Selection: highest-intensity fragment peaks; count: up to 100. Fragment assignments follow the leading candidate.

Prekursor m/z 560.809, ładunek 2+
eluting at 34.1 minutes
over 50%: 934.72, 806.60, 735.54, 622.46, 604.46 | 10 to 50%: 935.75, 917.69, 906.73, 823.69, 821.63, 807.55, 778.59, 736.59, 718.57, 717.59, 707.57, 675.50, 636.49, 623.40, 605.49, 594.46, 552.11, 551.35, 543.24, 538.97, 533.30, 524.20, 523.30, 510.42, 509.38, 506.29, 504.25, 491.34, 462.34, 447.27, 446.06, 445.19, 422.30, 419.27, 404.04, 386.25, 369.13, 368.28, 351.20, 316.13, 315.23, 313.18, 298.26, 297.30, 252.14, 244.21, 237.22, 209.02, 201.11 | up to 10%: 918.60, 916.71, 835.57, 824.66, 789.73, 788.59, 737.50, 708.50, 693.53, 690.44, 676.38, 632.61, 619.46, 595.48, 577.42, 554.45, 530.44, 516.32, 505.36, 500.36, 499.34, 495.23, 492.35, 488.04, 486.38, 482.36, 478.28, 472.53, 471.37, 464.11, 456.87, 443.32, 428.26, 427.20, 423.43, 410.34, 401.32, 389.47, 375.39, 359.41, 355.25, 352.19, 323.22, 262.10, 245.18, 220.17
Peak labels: 315.23 y_3 +QPA, 386.25 y_4 +A, 499.34 y_5 +I, 237.22 b_2 +VH, 351.20 b_3 +N, 422.30 b_4 +A, 509.38 b_5 +S, 622.46 b_6 +L, 735.54 b_7 +I, 806.60 b_8 +A, 934.72 b_9 +Q, 297.30 y_3-H2O, 298.26 y_3-NH3, 482.36 y_5-NH3, 491.34 b_5-H2O, 604.46 b_6-H2O, 788.59 b_8-H2O, 323.22 a_3, 368.28 y_4-H2O or b_7^2, 552.11 p-H2O^2, 352.19 b_3 iso1, 423.43 b_4 iso1, 510.42 b_5 iso1, 623.40 b_6 iso1, 736.59 b_7 iso1, 807.55 b_8 iso1, 935.75 b_9 iso1
Putative IDs: {"VHNASLIAQPA": "99%"}
Mods: none; Elemental formula: C49H81N15O15; Calculated monoisotopic mass: 1119.6037 Da; Explained intensity: 51%; Bond coverage: 8 of 10; Specificity: one end was not made by the enzyme; Order not shown by the fragments: V1-H2, P10-A11

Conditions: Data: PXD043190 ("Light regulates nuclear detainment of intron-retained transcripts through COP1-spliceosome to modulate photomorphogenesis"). The material is from Arabidopsis thaliana. Sample details: genotype: DCS4 overexpression (Flag tag); treatment: immunoprecipitation bait DCS4 (Flag tag). Proteolysis was carried out with trypsin. Measured on Orbitrap Fusion (HCD). Low-resolution MS/MS; allow 0.5 m/z on fragment masses.